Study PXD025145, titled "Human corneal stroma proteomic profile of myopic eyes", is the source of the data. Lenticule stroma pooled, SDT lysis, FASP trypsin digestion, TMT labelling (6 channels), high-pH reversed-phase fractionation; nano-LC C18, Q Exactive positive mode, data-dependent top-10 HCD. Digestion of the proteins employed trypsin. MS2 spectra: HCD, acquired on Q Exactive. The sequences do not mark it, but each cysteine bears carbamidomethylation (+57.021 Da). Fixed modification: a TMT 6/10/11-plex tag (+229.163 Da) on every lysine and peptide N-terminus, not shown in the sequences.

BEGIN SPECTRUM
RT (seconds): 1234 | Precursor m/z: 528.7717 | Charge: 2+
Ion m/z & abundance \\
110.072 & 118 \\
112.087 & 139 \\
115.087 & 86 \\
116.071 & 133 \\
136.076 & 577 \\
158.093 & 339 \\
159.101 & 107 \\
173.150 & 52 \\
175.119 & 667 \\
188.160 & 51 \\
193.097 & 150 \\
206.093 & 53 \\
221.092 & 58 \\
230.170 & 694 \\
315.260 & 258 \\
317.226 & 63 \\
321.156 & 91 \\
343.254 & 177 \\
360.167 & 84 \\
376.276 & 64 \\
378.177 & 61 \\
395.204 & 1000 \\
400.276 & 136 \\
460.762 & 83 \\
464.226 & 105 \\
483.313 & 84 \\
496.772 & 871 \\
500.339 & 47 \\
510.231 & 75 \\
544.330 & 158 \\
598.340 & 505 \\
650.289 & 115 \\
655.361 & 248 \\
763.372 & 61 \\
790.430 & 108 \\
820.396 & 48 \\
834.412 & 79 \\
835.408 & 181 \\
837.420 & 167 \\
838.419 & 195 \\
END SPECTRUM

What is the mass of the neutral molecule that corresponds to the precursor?
1055.529 Da, calculated as (m/z − 1.00728) × 2.

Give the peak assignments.
112.087 immonium R-NH3 | 136.076 immonium Y | 158.093 y1-NH3 | 175.119 y1 | 193.097 int. GY-CO | 221.092 int. GY | 230.170 whole tag | 315.260 a1 | 321.156 y2-NH3 | 343.254 b1 | 378.177 y3-NH3 | 395.204 y3 | 400.276 b2 | 483.313 b3-CH4SO | 496.772 p-CH4SO^2+ | 510.231 y4 | 598.340 b4-CH4SO | 650.289 y6-CH4SO | 655.361 b5-CH4SO

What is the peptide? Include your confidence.
1. LGM[Oxidation]DGYR | secure, 99%